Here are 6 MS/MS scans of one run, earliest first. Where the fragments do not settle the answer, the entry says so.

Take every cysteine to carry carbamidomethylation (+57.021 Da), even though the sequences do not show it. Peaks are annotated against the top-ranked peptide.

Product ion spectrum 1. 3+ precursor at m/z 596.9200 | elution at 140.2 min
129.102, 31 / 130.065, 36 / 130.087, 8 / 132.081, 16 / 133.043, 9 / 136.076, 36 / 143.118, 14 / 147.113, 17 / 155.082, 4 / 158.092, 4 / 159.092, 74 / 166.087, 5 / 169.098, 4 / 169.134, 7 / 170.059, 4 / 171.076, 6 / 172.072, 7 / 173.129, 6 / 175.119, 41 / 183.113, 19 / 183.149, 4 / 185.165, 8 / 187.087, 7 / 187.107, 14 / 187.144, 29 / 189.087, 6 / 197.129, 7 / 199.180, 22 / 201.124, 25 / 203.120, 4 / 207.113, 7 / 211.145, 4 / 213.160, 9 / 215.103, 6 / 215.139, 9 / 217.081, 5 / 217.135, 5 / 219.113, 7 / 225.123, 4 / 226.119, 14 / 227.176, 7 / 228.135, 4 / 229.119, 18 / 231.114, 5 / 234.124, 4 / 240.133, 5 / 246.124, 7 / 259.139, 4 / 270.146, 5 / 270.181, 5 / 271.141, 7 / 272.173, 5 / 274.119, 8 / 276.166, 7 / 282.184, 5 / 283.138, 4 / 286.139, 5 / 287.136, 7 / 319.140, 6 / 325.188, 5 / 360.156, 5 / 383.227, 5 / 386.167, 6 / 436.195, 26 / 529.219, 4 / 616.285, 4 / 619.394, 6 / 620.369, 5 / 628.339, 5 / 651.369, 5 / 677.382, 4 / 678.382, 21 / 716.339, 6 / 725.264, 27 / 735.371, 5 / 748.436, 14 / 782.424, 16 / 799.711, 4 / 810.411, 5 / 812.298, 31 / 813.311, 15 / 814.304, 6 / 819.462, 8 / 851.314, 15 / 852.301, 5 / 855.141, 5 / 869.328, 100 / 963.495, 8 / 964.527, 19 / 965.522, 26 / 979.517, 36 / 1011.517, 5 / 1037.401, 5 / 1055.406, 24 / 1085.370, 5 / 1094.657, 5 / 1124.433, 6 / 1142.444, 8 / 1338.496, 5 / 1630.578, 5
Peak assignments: 175.119 -> y1 +R; 276.166 -> y2 +T; 436.195 -> y3 +C; 725.264 -> y5 +EC; 812.298 -> y6 +S; 869.328 -> y7 +G; 1055.406 -> y8 +W; 1142.444 -> y9 +S; 229.119 -> b2 +LD; 158.092 -> y1-NH3; 259.139 -> y2-NH3; 851.314 -> y7-H2O; 852.301 -> y7-NH3; 1037.401 -> y8-H2O; 1124.433 -> y9-H2O; 201.124 -> a2; 271.141 -> internal VGN; 319.140 -> internal GNF; 386.167 -> internal DVGN; 133.043 -> imm. C(cam); 159.092 -> imm. W
Candidate: LDVGNFSWGSECCTR via the M+1 peak (0.80); else LDVGN[+0.9840]FSWGSECCTR (0.10)
Either deamidation, or the instrument picked a heavier isotope.
From protein: Small ribosomal subunit protein eS8 (RPS8, P62241)

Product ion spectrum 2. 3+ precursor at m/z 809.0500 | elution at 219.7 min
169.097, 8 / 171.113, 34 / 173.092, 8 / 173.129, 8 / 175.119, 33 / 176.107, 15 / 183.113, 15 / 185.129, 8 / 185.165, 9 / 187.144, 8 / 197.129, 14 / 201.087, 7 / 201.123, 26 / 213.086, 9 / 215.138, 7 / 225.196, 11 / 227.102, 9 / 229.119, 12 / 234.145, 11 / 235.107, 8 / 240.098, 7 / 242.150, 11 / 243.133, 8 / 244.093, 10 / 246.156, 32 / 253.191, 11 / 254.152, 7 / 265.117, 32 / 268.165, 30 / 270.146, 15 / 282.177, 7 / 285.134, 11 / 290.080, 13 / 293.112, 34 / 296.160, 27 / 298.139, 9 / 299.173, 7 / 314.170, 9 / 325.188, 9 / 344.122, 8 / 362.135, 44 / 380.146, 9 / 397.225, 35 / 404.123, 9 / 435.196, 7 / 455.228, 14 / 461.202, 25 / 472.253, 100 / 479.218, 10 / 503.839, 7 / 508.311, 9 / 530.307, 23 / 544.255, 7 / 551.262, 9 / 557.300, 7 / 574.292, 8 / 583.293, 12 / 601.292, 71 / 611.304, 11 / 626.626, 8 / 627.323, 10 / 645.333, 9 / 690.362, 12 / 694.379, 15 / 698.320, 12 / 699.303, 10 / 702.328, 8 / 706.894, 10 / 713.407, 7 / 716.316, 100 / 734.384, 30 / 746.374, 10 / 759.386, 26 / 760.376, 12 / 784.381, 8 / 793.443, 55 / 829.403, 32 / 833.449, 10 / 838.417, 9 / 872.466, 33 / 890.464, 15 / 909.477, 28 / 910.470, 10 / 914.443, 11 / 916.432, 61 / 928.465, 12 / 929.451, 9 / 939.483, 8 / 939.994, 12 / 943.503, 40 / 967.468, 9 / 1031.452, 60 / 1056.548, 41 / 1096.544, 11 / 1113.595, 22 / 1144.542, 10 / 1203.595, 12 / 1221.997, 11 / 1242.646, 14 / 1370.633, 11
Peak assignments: 175.119 -> y1 +R; 246.156 -> y2 +A; 472.253 -> y4 +PE; 601.292 -> y5 +E; 716.316 -> y6 +D; 829.403 -> y7 +L; 916.432 -> y8 +S; 1031.452 -> y9 +D; 1144.542 -> y10 +L; 293.112 -> b2 +YE; 380.146 -> b3 +S; 479.218 -> b4 +V; 455.228 -> y4-NH3; 583.293 -> y5-H2O; 698.320 -> y6-H2O; 699.303 -> y6-NH3; 362.135 -> b3-H2O; 461.202 -> b4-H2O; 574.292 -> b5-H2O; 645.333 -> b6-H2O; 746.374 -> b7-H2O; 265.117 -> a2; 173.092 -> internal AT; 173.129 -> internal SL-CO; 183.113 -> internal SL-H2O; 185.129 -> internal IA; 187.144 -> internal TL-CO; 197.129 -> internal TL-H2O; 201.087 -> internal EA; 201.123 -> internal SL; 215.138 -> internal TL; 227.102 -> internal EP; 229.119 -> internal LD; 244.093 -> internal EN; 290.080 -> internal CE; 298.139 -> internal PEA; 404.123 -> internal CEN
Candidate: YESVIATLCENLDSLDEPEAR via the M+1 peak (0.90)
Monoisotopic mass: 2423.1162 Da | From protein: AP-1 complex subunit beta-1 (AP1B1, Q10567) | Residues whose order the peaks leave open: Y1-E2, I5-N11, P18-E19

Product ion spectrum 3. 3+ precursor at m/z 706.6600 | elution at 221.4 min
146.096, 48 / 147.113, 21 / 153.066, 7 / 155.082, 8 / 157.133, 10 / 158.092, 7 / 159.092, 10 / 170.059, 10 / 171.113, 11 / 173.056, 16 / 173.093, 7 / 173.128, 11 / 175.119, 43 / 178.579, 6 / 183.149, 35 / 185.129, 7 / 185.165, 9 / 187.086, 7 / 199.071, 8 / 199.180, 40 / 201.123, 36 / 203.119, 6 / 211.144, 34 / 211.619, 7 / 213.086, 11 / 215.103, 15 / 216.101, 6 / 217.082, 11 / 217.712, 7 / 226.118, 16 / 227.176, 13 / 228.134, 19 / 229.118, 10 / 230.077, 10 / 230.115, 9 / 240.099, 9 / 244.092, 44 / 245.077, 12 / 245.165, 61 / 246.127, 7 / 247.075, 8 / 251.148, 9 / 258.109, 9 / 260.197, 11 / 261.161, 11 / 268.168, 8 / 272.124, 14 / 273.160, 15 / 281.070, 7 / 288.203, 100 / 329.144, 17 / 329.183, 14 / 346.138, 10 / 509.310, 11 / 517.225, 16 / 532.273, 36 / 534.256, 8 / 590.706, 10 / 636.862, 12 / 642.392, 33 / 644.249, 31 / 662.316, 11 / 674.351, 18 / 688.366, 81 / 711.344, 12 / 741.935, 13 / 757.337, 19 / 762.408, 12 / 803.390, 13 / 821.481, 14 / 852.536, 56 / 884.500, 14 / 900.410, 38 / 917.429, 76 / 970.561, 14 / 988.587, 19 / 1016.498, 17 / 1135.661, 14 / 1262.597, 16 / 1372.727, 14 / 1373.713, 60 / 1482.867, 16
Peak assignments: 175.119 -> y1 +R; 288.203 -> y2 +L; 532.273 -> y4 +ED; 688.366 -> y6 +GV; 803.390 -> y7 +D; 917.429 -> y8 +N; 1016.498 -> y9 +V; 244.092 -> b2 +DQ; 644.249 -> b6; 757.337 -> b7 +L; 158.092 -> y1-NH3; 900.410 -> y8-NH3; 216.101 -> a2; 272.124 -> internal EAA; 329.144 -> internal VND
Candidate: DQQ[+0.9840]EAALVDMVNDGVEDLR (0.70); else DQ[+0.9840]QEAALVDMVNDGVEDLR (0.25)
These differ only in where the modification sits.
From protein: Glutathione S-transferase P (GSTP1, P09211)

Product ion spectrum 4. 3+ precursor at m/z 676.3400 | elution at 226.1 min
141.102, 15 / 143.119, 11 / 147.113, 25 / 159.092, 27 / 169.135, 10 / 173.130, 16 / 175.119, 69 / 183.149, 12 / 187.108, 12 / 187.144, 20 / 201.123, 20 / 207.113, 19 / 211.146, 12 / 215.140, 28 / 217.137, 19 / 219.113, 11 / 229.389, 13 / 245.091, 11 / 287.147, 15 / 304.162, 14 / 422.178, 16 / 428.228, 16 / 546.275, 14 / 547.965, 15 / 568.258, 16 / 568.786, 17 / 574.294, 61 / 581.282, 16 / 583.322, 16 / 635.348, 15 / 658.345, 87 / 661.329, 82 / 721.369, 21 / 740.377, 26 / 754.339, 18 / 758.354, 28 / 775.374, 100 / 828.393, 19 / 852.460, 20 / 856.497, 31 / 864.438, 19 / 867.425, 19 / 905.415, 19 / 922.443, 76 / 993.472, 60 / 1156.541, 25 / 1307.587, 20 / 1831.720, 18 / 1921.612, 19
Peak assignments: 175.119 -> y1 +R; 304.162 -> y2 +E; 574.294 -> y5 +GNV; 661.329 -> y6 +S; 775.374 -> y7 +N; 922.443 -> y8 +F; 993.472 -> y9 +A; 1156.541 -> y10 +Y; 428.228 -> b3 +QWL; 758.354 -> y7-NH3; 905.415 -> y8-NH3; 852.460 -> b7-H2O; 287.147 -> a2; 187.144 -> internal TL-CO; 215.140 -> internal TL; 219.113 -> internal AF; 159.092 -> imm. W
Candidate: QWLIDTLYAFNSGNVER via the M+1 peak (0.90)
Monoisotopic mass: 2024.9956 Da | From protein: 26S proteasome non-ATPase regulatory subunit 13 (PSMD13, Q9UNM6) | Residues whose order the peaks leave open: Q1-L3, I4-L7, G13-V15

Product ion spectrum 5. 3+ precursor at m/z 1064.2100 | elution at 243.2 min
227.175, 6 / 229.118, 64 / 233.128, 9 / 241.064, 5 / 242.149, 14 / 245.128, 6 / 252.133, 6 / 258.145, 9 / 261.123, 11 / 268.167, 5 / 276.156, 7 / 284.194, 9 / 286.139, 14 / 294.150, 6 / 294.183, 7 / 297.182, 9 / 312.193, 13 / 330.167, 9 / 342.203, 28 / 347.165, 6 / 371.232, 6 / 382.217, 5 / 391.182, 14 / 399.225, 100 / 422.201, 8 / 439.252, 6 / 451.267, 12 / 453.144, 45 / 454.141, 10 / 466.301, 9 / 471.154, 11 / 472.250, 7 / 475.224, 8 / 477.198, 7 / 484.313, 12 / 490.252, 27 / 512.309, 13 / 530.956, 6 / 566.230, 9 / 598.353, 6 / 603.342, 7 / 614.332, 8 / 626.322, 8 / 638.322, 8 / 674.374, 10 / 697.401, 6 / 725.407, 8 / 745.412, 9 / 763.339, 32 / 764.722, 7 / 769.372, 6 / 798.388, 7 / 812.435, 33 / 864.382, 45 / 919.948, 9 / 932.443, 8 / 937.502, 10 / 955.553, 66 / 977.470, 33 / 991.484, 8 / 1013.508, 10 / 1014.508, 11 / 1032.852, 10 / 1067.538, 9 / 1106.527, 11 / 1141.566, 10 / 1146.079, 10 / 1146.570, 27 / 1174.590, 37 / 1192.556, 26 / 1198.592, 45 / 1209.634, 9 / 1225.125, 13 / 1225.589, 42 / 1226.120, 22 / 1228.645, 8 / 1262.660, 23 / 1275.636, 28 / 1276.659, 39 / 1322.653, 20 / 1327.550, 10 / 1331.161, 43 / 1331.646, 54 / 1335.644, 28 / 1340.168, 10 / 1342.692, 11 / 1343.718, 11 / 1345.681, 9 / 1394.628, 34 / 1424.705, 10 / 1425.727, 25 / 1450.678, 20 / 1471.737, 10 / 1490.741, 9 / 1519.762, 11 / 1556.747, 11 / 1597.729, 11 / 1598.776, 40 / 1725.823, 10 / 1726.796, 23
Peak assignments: 451.267 -> y3 +YIR; 614.332 -> y4 +Y; 812.435 -> y6 +PT; 1013.508 -> y8 +SN; 1141.566 -> y9 +Q; 1198.592 -> y10 +G; 1335.644 -> y11 +H; 1450.678 -> y12 +D; 1597.729 -> y13 +F; 919.948 -> y15^2 +LQ; 1146.079 -> y19^2; 1174.590 -> y20^2 +G; 1225.125 -> y21^2 +T; 1275.636 -> y22^2 +T; 1424.705 -> y25^2 +GIQ; 229.118 -> b2 +DL; 342.203 -> b3 +L; 399.225 -> b4 +G; 512.309 -> b5 +I; 1331.161 -> y23-NH3^2; 371.232 -> a4; 484.313 -> a5; 268.167 -> internal GPL; 638.322 -> internal PTYYI; 1014.508 -> y8+i
Candidate: DLLGIQTTGPLELLQFDHGQSNPTYYIR via the M+1 peak (0.55); else DLLGIQ[+0.9840]TTGPLELLQFDHGQSNPTYYIR (0.35)
Either deamidation, or the instrument picked a heavier isotope.
From protein: Acyl-CoA dehydrogenase family member 10 (ACAD10, Q6JQN1)

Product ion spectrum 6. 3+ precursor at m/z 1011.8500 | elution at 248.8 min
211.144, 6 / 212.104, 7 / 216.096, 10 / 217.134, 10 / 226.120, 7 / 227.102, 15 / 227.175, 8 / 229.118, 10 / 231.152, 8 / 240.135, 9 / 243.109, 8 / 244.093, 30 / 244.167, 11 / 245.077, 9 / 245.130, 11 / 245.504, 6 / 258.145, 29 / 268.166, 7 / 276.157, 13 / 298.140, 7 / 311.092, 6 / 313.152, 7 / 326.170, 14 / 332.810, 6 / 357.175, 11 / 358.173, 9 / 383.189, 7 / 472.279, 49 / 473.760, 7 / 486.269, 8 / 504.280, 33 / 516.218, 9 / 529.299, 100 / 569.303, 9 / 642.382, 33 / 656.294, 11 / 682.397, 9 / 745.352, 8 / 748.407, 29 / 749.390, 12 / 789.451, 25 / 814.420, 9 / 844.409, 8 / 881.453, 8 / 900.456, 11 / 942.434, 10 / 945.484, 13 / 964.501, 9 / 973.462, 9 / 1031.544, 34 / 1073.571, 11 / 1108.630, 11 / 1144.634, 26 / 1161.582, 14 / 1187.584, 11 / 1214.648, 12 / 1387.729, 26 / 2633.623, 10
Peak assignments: 276.157 -> y2 +EK; 472.279 -> y4 +PV; 529.299 -> y5 +G; 642.382 -> y6 +L; 789.451 -> y7 +F; 1031.544 -> y9 +NQ; 1144.634 -> y10 +I; 1387.729 -> y12 +NE; 258.145 -> b2 +KE; 504.280 -> b4 +VF; 748.407 -> b6 +PF; 1073.571 -> b9 +PEV; 240.135 -> b2-H2O; 486.269 -> b4-H2O; 1187.584 -> b20-NH3^2; 216.096 -> internal SQ; 217.134 -> internal FP-CO; 227.102 -> internal PE; 229.118 -> internal EV; 243.109 -> internal NQ; 244.093 -> internal QD; 245.077 -> internal DE; 245.130 -> internal FP; 268.166 -> internal LGP; 326.170 -> internal PEV; 357.175 -> internal ELN; 656.294 -> internal PEVSQD
Candidate: KEVFPFPEVSQDELNEINQFLGPVEK via the M+1 peak (0.90)
Monoisotopic mass: 3031.5179 Da | From protein: Complex I assembly factor ACAD9, mitochondrial (ACAD9, Q9H845) | Residues whose order the peaks leave open: K1-E2, V3-F4, P5-F6, P7-V9, S10-L14, N15-E16, N18-Q19, P23-V24, E25-K26

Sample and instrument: The sample originates from Homo sapiens. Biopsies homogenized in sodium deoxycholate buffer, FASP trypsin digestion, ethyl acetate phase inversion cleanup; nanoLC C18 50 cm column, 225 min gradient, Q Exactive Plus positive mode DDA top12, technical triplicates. Recorded for this sample: material: colon mucosa biopsy (sigmoid); clinical group: ulcerative colitis (non-inflamed tissue); method: nanoLC C18, Q Exactive Plus, positive DDA, label-free. The protease used was trypsin. Precursor fragmentation: HCD.